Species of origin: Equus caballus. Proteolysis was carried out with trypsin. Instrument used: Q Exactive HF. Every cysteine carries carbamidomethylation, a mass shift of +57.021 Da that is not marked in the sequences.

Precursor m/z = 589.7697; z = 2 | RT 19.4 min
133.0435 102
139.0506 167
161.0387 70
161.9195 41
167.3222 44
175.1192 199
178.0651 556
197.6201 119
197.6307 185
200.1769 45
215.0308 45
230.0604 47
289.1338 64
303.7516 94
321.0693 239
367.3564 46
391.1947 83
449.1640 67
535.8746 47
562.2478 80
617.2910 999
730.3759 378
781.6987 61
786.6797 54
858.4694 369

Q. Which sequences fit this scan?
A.
#1 CCKLPESER, very high, 99%

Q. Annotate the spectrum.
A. a1 (133.04), y1 (175.12), int(CK) (289.13), b2 (321.07), y3 (391.19), b3 (449.16), b4 (562.25), y5 (617.29), y6 (730.38), y7 (858.47)

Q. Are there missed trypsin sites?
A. Missed cleavage count: 1; located after K3.

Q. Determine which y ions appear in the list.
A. y1, y3, y5, y6 and y7.

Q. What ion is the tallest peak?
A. The ion y5 accounts for m/z 617.2910: the last 5 residues (PESER), charge 1+.

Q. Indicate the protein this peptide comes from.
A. Albumin (ALB, P35747), residues 460 to 468.